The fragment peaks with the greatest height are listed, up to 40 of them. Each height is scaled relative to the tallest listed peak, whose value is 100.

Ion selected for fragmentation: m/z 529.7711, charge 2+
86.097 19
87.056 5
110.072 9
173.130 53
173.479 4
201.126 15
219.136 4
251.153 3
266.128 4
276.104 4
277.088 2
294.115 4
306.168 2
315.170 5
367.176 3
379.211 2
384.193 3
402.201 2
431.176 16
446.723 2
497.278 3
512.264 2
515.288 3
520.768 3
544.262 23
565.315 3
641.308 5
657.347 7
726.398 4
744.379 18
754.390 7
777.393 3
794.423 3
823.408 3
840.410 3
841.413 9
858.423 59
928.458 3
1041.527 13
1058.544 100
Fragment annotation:
* 294.12 = y2 +QM(ox)
* 431.18 = y3 +H
* 544.26 = y4 +I
* 657.35 = y5 +I
* 744.38 = y6 +S
* 858.42 = y7 +N
* 201.13 = b2 +SL
* 315.17 = b3 +N
* 402.20 = b4 +S
* 515.29 = b5 +I
* 276.10 = y2-18
* 277.09 = y2-17
* 367.18 = y3-64
* 794.42 = y7-64
* 840.41 = y7-18
* 384.19 = b4-18
* 497.28 = b5-18
* 173.13 = a2
* 520.77 = precursor-18^2
* 1058.54 = precursor
* 251.15 = internal IH
* 266.13 = internal HQ
* 379.21 = internal IHQ
* 86.10 = Imm-L/I
* 87.06 = Imm-N
* 110.07 = Imm-H
Best hit: SLNSIIHQM(ox) [99%]
Molecular formula: C44H75N13O15S; Calculated mass: 1057.5226 Da; Mass error: +4.7 ppm; Share of listed intensity explained: 85%; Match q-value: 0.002; From protein: Fas-binding factor 1 (FBF1, Q8TES7); Taxon: Homo sapiens; Order taken from the database: S1-L2, Q8-M9

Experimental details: Source organism: Homo sapiens. Sample conditions: run type: fraction series; strain: SK-N-MC expressing HLA-A*02:01; material: cells; health: Ewing sarcoma; treatment: untreated; extract: HLA class I peptides (bb7.2 immunoprecipitation); fraction: 4. The samples were not digested with a protease. Acquisition was done on Orbitrap Fusion.